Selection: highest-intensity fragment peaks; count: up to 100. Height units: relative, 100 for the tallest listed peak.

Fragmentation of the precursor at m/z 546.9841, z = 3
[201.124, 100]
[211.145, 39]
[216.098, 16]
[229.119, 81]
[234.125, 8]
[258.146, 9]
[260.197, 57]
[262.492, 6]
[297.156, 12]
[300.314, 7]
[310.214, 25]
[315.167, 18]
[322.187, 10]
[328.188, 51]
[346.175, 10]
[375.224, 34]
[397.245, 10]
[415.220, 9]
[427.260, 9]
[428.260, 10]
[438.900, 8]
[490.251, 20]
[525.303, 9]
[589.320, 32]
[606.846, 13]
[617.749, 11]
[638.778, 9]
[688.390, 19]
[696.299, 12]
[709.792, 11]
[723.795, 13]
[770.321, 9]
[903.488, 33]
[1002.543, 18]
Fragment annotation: 201.12 [a2], 211.15 [int PL], 216.10 [int SQ], 229.12 [b2], 260.20 [y2], 297.16 [int VSQ-H2O], 310.21 [int VPL], 315.17 [int VSQ], 328.19 [b3], 375.22 [y3], 397.25 [int PLVS], 427.26 [b4], 490.25 [y4], 525.30 [int PLVSQ], 589.32 [y5], 606.85 [y11(2+)], 688.39 [y6], 903.49 [y8], 1002.54 [y9]
Proposed peptide: DLVVPLVSQVVDN(deam)LK
Assignment confidence: 99%
Chemical formula: C74H127N17O24
Error: +4.0 ppm
Cleavages seen: 10 of 14
Source protein: Apolipophorin isoform X1 (LOC113521068, A0A6J1X726)
Taxon: Galleria mellonella
Order not shown by the fragments: D1-L2, P5-L6, S8-Q9, L14-K15

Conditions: Organism of origin: Galleria mellonella. Sample conditions: material: saliva; time: larva; medium: beeswax. Digestion: trypsin. Measurements were performed with Q Exactive HF as the instrument.